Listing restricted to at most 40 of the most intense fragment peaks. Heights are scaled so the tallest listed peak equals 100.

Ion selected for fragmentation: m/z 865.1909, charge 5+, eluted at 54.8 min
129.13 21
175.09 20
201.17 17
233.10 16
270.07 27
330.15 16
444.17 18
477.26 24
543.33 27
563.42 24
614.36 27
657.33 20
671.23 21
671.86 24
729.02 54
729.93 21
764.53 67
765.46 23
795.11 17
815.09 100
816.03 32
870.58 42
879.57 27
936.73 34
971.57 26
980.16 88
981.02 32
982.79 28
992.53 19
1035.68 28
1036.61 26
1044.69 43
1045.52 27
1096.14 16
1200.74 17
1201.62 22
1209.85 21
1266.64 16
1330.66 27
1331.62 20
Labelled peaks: y4 at 477.26, y5 at 614.36, y10²⁺ at 563.42, y12²⁺ at 671.23, y13²⁺ at 729.02, y14²⁺ at 764.53, y15²⁺ at 815.09, y17²⁺ at 936.73, y18²⁺ at 980.16, y19²⁺ at 1044.69, y22²⁺ at 1209.85, b13 at 1330.66, y22-H2O²⁺ at 1200.74, b3-H2O at 270.07, b5-H2O at 444.17, b6-H2O at 543.33, y1 or b2 at 175.09, b13 isotope at 1331.62
Best hit: SSISSVLKDPDSNPYSLLDNTESDQTADTDASESHHSTNR isolated at M+1
Assignment confidence: 55%
Lower-ranked matches: SSISSVLKDPDSNPYSLLDNTESDQ(+0.98)TADTDASESHHSTNR (25%)
A deamidated peptide is hard to tell from a heavier isotope of the unmodified one.
Neutral mass: 4320.918 Da (M+1 peak)

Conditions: The sample under study is from Mus musculus. The sample: strain: TX1072 female embryonic stem cell line or derived clone; material: embryonic stem cell nuclear extract; extract: anti-FLAG immunoprecipitation, on-bead digest. The peptides come from proteins digested with trypsin. MS instrument: Orbitrap Fusion | fragmentation: HCD. Fragments were measured at unit resolution, so match them within 0.5 m/z.